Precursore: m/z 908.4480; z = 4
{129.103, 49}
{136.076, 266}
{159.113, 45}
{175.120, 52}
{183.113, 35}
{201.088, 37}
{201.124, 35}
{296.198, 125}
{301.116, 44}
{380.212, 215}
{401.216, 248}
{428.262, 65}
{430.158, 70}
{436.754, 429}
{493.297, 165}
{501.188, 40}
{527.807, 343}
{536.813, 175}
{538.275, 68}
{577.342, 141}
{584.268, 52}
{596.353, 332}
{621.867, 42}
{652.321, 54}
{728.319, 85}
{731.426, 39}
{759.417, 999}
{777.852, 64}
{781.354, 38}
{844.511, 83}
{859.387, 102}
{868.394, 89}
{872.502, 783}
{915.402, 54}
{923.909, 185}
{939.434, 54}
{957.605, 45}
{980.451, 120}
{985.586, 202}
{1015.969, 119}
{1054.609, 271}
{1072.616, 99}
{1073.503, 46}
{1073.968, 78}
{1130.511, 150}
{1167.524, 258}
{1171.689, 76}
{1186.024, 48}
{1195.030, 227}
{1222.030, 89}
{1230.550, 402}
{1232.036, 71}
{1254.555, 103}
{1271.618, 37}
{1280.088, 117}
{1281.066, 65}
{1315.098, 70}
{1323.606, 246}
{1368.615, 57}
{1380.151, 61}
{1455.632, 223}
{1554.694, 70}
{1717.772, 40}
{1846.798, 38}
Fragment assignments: 136.076 [Y immonium], 175.120 [y1], 183.113 [int. VT-H2O], 201.088 [int. AE], 201.124 [int. VT], 301.116 [int. NDA], 380.212 [b7^2+], 401.216 [y3], 428.262 [b4], 430.158 [int. AEND], 436.754 [b8^2+], 493.297 [b9^2+], 527.807 [b10-H2O^2+], 536.813 [b10^2+], 538.275 [y4], 577.342 [b11-H2O^2+], 584.268 [y10^2+], 596.353 [b6], 621.867 [b12^2+], 652.321 [y5], 728.319 [y13^2+], 731.426 [a7], 759.417 [b7], 777.852 [y14^2+], 781.354 [y6], 844.511 [a8], 859.387 [y15^2+], 868.394 [y7], 872.502 [b8], 915.402 [y16-NH3^2+], 923.909 [y16^2+], 939.434 [y8], 980.451 [y17^2+], 985.586 [b9], 1015.969 [y18^2+], 1054.609 [b10-H2O], 1072.616 [b10], 1130.511 [y20^2+], 1167.524 [y10], 1171.689 [b11], 1186.024 [y21-H2O^2+], 1195.030 [y21^2+], 1222.030 [y22-NH3^2+], 1230.550 [y22^2+], 1254.555 [y11], 1280.088 [y23^2+], 1323.606 [y24^2+], 1368.615 [y12], 1455.632 [y13], 1554.694 [y14], 1717.772 [y15], 1846.798 [y16]
Proposed sequence: RVTAPAYLISVAENDAIEYVSNSPMASENHPER, secure
Chemical formula: C156H244N44O54S; Monoisotopic mass: 3629.7420 Da; Precursor mass error: +5.7 ppm; Share of listed intensity explained: 92%; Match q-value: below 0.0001; Protein: Small ribosomal subunit protein uS4 (rps4, Q6LXN0); Protein positions: 137-169; Taxon: Methanococcus maripaludis; Measured neutral mass: 3629.763 Da; Residues the ladder does not order: R1-A4, P5-A6, N14-D15, P24-M25, P31-E32

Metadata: Species listed for the study: Nitratidesulfovibrio vulgaris str. Hildenborough and Methanococcus maripaludis S2. Sample conditions: treatment: monoculture; material: whole cells; medium: CCMA medium, anaerobic, 37 °C; time: stationary phase. The digest was prepared with trypsin. Precursors were fragmented using HCD; instrument: Orbitrap Exploris 480.